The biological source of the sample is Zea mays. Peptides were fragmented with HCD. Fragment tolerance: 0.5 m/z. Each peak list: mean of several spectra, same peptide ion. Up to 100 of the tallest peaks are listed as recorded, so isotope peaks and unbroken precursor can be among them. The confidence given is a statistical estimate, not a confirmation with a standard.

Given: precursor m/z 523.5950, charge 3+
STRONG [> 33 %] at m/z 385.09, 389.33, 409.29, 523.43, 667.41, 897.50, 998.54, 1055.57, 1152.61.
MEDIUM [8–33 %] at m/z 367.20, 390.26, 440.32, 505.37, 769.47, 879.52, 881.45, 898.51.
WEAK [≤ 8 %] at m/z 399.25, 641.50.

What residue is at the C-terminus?
Arginine, R.

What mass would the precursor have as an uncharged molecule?
By the relation M = (m/z − 1.00728) × 3, M is 1567.763 Da.

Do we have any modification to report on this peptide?
None.

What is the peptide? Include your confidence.
  FVGIPGTETEEHPR (almost certain)

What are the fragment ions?
1055.57 y9, 998.54 y8, 897.50 y7, 409.29 y3, 1152.61 y10, 667.41 y5, 389.33 a4, 385.09 y10³⁺ or y6²⁺, 898.51 y7 13C, 879.52 y7-H2O, 440.32 y7-H2O²⁺, 399.25 b4-H2O

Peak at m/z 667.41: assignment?
m/z 667.41 is assigned as y5, that is, the last 5 residues (EEHPR), charge 1+.

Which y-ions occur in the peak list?
y3, y5, y7, y8, y9 and y10.